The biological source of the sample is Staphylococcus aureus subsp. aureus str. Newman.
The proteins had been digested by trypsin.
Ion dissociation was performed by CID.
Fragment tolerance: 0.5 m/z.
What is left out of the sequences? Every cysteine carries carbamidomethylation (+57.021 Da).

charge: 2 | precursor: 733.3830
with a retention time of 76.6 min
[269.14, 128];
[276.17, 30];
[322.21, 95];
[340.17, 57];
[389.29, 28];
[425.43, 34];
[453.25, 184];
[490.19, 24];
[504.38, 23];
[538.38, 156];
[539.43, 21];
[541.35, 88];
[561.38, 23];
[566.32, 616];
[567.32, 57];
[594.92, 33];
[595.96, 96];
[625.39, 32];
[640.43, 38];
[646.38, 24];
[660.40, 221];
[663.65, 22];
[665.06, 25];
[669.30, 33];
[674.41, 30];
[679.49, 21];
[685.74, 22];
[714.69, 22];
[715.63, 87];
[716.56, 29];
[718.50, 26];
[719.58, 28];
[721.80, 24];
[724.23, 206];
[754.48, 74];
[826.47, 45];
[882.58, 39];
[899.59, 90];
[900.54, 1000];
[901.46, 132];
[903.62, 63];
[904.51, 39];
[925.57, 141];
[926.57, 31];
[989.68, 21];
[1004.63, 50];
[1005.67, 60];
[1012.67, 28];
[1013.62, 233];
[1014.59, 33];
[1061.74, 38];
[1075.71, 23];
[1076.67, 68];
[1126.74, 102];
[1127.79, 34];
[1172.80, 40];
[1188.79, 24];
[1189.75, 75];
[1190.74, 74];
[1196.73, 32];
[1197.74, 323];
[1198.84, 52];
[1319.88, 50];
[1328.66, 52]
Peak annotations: 276.17 y2+ +EQ; 541.35 y4+ +K(+8)E; 640.43 y5+ +V; 900.54 y7+ +PY; 1013.62 y8+ +L; 1126.74 y9+ +L; 1197.74 y10+ +A; 665.06 y11++ +M; 269.14 b2+ +HM; 340.17 b3+ +A; 453.25 b4+ +L; 566.32 b5+ +L; 826.47 b7+ +PY; 925.57 b8+ +V; 1061.74 b9+ +K(+8); 1190.74 b10+ +E; 595.96 b10++; 1319.88 b11+ +E; 660.40 b11++; 882.58 y7-H2O+; 322.21 b3-H2O+; 1172.80 b10-H2O+; 538.38 a5+; 724.23 precursor-H2O++; 567.32 b5+ M+1; 901.46 y7+ M+1; 926.57 b8+ M+1; 1014.59 y8+ M+1; 1127.79 y9+ M+1; 1198.84 y10+ M+1
Top candidate: HMALLPYVK(+8)EEQ [near certain, 99%]
Modifications: a heavy SILAC label on K9 | Theoretical neutral mass: 1464.7526 Da | Bond coverage: 10 of 11 | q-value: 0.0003 | Source protein: Small ribosomal subunit protein bS18 (rpsR, A6QE49) | Residues: 69-80 | Precursor neutral mass: 1464.751 Da | Residues whose order the peaks leave open: P6-Y7